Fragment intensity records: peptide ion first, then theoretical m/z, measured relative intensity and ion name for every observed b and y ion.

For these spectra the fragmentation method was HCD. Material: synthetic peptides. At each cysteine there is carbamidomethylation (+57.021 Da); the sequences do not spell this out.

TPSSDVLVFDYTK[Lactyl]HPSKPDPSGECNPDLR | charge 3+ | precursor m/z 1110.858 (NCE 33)
(175.119,26) (y1), (199.108,26) (b2), (286.140,9) (b3), (288.203,100) (y2), (373.172,4) (b4),
(488.199,43) (b5), (500.283,8) (y4), (587.267,30) (b6), (614.326,3) (y5), (700.351,24) (b7),
(774.356,6) (y6), (799.420,13) (b8), (946.488,2) (b9), (960.420,14) (y8), (1061.515,4) (b10),
(1094.034,4) (b19 2+), (1224.578,3) (b11), (1662.801,6) (b14)

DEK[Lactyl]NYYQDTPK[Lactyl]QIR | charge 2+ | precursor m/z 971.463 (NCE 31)
(175.119,40) (y1), (245.077,8) (b2), (288.203,18) (y2), (416.262,20) (y3), (445.193,55) (b3),
(507.214,1) (b7 2+), (559.236,26) (b4), (616.378,2) (y4), (713.430,100) (y5), (722.299,31) (b5),
(763.836,1) (b11 2+), (814.478,48) (y6), (885.362,2) (b6), (929.505,35) (y7), (1057.564,46) (y8),
(1220.627,55) (y9), (1383.690,25) (y10), (1497.733,19) (y11)

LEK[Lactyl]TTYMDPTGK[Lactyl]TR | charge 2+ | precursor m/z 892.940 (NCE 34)
(175.119,14) (y1), (243.134,8) (b2), (276.167,5) (y2), (443.250,21) (b3), (533.304,3) (y4),
(731.405,100) (y6), (755.361,3) (b12 2+), (846.432,18) (y7), (977.472,28) (y8), (1140.535,27) (y9),
(1241.583,28) (y10), (1342.631,31) (y11), (1542.747,5) (y12)

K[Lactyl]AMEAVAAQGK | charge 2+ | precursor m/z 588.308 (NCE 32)
(147.113,6) (y1), (204.134,30) (y2), (272.160,88) (b2), (322.690,1) (y7 2+), (332.193,29) (y3),
(351.678,1) (b6 2+), (387.197,2) (b7 2+), (403.201,100) (b3), (452.731,3) (y9 2+), (474.267,46) (y5),
(532.244,9) (b4), (573.336,32) (y6), (603.281,5) (b5), (644.373,55) (y7), (702.349,4) (b6),
(773.415,43) (y8), (844.423,2) (b8), (904.456,99) (y9), (972.482,1) (b9), (975.493,36) (y10)

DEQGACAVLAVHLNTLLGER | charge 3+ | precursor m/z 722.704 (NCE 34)
(175.119,17) (y1), (181.095,1) (y3 2+), (245.077,42) (b2), (294.179,6) (y5 2+), (304.162,4) (y2),
(361.183,9) (y3), (373.135,12) (b3), (430.157,12) (b4), (474.267,9) (y4), (501.194,4) (b5),
(526.796,38) (y9 2+), (576.330,10) (y10 2+), (587.351,6) (y5), (611.849,19) (y11 2+), (668.391,30) (y12 2+),
(688.399,9) (y6), (717.925,21) (y13 2+), (753.444,19) (y14 2+), (802.442,47) (y7), (831.330,2) (b8),
(833.459,22) (y15 2+), (868.977,5) (y16 2+), (897.488,31) (y17 2+), (915.526,58) (y8), (961.517,2) (y18 2+),
(996.496,3) (b19 2+), (1052.585,100) (y9), (1151.653,50) (y10), (1222.690,59) (y11), (1335.774,46) (y12),
(1434.843,12) (y13), (1505.880,5) (y14)